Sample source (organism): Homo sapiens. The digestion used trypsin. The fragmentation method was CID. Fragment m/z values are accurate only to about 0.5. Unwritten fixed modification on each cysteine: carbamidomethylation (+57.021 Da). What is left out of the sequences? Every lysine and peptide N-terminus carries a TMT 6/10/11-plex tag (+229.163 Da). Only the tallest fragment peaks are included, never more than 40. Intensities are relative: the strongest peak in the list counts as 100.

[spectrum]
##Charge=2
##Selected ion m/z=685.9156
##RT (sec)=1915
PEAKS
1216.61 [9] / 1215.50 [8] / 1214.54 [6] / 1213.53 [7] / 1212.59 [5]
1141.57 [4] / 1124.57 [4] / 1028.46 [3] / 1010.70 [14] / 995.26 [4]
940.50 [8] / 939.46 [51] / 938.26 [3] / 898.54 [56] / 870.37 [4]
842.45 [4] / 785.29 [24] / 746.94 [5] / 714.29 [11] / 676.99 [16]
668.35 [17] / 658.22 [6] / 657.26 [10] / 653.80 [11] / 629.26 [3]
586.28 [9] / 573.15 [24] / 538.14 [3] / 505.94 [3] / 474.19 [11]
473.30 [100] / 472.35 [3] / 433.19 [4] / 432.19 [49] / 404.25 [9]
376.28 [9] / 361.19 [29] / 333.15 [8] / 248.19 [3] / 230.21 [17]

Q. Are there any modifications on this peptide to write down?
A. Modifications to report: none.

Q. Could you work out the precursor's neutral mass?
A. The value is 1369.817 Da, the product of (m/z − 1.00728) and 2.

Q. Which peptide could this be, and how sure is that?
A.
1) LCLPANPK (90%)

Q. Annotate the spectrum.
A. 376.28 (y1), 473.30 (y2), 474.19 (y2 isotope), 676.99 (precursor-H2O^2+), 898.54 (b6), 1028.46 (y7)

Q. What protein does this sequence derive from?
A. Ras and Rab interactor 3 (RIN3, Q8TB24), residues 34 to 41.

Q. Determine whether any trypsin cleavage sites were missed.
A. Missed cleavages: none.

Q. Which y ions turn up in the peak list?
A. y1, y2 and y7.

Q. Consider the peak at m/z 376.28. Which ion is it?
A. The ion y1 gives the peak at m/z 376.28; it corresponds to the last residue (K), charge 1+.